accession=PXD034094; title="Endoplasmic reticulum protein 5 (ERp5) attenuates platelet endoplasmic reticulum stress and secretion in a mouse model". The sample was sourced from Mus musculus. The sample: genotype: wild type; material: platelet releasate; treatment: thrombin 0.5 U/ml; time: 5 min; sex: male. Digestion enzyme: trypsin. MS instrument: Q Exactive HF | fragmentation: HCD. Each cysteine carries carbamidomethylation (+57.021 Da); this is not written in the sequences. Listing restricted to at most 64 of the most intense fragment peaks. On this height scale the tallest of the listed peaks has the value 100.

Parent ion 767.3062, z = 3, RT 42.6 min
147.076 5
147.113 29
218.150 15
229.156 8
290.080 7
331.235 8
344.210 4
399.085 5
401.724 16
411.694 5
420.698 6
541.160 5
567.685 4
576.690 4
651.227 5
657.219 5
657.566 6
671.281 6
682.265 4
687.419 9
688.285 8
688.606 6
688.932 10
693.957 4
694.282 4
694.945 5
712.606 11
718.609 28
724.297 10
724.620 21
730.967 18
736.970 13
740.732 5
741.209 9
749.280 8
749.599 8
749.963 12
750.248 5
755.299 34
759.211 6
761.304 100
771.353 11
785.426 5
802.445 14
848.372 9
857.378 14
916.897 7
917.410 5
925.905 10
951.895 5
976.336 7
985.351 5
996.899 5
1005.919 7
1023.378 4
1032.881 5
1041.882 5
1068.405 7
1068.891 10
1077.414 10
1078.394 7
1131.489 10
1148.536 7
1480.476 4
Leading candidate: ECCHGDLLECADDRAELAK with a calcium ion in place of two protons (+37.947 Da) (unlocalised)
Match confidence: strong, 90%
Organism: Mus musculus; Neutral mass: 2298.897 Da
Identified fragments:
- y1, 147.113
- y2, 218.150
- y3, 331.235
- y6, 687.419
- y6 2+, 344.210
- y7, 802.445
- y7 2+, 401.724
- y10, 1148.536
- y15 2+, 857.378
- y16 2+, 925.905
- y17 2+, 1005.919
- y18 3+, 724.297
- b2, 290.080
- b6 2+, 399.085
- b9 2+, 576.690
- b16 2+, 985.351
- b17 2+, 1041.882
- b18 2+, 1077.414
- y7-NH3, 785.426
- y15-H2O 2+, 848.372
- y16-H2O 2+, 916.897
- b9-H2O 2+, 567.685
- b12-H2O, 1480.476
- b12-H2O 2+, 740.732
- b16-H2O 2+, 976.336
- b17-H2O 2+, 1032.881
- b18-H2O 2+, 1068.405
- b18-NH3 2+, 1068.891
- p-H2O 3+, 761.304